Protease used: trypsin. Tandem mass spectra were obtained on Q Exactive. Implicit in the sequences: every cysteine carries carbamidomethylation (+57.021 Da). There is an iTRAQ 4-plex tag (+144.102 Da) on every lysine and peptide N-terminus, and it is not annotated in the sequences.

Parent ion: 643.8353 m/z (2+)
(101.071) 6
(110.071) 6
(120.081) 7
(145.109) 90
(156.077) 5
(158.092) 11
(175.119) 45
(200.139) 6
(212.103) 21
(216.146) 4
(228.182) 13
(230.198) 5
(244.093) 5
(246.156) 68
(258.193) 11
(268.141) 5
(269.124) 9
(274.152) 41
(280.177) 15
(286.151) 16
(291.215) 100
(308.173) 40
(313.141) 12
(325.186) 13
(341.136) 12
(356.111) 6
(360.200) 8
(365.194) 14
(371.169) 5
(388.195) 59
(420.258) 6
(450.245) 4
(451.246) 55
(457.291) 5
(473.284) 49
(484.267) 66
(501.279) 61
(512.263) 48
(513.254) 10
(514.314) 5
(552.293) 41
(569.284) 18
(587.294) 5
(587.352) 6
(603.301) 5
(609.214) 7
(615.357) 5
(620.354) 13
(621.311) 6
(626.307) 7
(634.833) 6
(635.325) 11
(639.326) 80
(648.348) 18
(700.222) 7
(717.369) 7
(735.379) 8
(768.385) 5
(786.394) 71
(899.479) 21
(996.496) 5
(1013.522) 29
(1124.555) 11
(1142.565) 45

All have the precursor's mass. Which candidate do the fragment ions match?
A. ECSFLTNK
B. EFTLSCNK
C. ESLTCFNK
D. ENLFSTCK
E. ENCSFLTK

D: ENLFSTCK.

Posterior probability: 0.99
Annotation: {"291.22": "y(1)", "145.11": "whole tag", "639.33": "y(4)", "786.39": "y(5)", "246.16": "a(1)", "501.28": "b(3)", "388.20": "b(2)", "451.25": "y(2)", "473.28": "a(3)", "552.29": "y(3)", "274.15": "b(1)", "1013.52": "y(7)", "899.48": "y(6)", "648.35": "b(4)", "620.35": "a(4)", "635.33": "p-NH3^2", "735.38": "b(5)", "360.20": "a(2)", "120.08": "imm. F", "717.37": "b(5)-H2O", "634.83": "p-H2O^2", "621.31": "y(4)-H2O", "371.17": "b(2)-NH3", "996.50": "y(7)-NH3", "768.39": "y(5)-H2O", "450.25": "y(6)^2"}